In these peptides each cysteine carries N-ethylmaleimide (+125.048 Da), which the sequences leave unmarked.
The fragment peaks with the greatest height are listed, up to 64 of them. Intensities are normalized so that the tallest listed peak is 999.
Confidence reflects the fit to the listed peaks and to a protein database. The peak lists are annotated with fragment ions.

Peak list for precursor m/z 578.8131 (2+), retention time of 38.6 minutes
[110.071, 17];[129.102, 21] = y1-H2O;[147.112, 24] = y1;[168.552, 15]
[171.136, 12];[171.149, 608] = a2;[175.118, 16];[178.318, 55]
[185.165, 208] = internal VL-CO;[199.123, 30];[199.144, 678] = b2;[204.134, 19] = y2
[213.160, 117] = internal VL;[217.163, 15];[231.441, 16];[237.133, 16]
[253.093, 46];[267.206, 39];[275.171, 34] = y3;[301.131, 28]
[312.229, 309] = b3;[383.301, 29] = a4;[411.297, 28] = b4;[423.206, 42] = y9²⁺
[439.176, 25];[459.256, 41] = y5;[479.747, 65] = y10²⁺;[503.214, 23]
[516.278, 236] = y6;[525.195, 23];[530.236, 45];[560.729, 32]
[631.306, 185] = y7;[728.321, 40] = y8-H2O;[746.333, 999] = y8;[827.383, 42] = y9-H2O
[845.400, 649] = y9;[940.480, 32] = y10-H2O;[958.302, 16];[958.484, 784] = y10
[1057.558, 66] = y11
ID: VVLVN[Deamidated]DGPSAGK
Estimated confidence: 0.99
Modifications: deamidation on N5
Theoretical neutral mass: 1155.6136 Da
Error: -1.6 ppm
Intensity explained: 92%
Neutral mass: 1155.612 Da

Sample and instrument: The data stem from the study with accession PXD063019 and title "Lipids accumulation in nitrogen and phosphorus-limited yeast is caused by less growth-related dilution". The study covers Yarrowia lipolytica and Rhodotorula toruloides. Recorded for this sample: strain: IFO0880; material: cells; method: label-free data-dependent acquisition, Orbitrap Fusion Lumos. Digestion enzyme: trypsin. Which fragmentation method? HCD.